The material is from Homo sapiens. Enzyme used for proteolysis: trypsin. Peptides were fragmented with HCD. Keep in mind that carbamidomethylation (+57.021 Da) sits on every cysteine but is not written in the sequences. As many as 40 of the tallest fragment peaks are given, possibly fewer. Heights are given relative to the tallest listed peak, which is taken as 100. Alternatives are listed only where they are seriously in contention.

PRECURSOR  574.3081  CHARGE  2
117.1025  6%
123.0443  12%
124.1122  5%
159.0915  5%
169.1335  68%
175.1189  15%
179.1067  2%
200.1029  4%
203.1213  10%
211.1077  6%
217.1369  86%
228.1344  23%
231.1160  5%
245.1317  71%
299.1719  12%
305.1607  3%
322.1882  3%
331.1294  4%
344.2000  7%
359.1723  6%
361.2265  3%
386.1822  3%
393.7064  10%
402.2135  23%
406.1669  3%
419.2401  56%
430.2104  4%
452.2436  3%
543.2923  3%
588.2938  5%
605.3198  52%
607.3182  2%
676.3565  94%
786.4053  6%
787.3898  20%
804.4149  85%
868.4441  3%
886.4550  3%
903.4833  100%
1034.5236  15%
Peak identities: 175.1189: y1 +R, 322.1882: y2 +F, 419.2401: y3 +P, 605.3198: y4 +W, 676.3565: y5 +A, 804.4149: y6 +Q, 903.4833: y7 +V, 452.2436: y7++, 1034.5236: y8 +M, 245.1317: b2 +LM, 344.2000: b3 +V, 543.2923: b5 +QA, 305.1607: y2-NH3, 402.2135: y3-NH3, 588.2938: y4-NH3, 787.3898: y6-NH3, 886.4550: y7-NH3, 217.1369: a2, 200.1029: internal QA, 203.1213: internal MV-CO, 228.1344: internal VQ, 231.1160: internal MV, 299.1719: internal VQA, 359.1723: internal MVQ, 386.1822: internal QAW, 430.2104: internal MVQA, 159.0915: Imm-W
Best match: LMVQAWPFR - almost certain
Order not shown by the fragments: none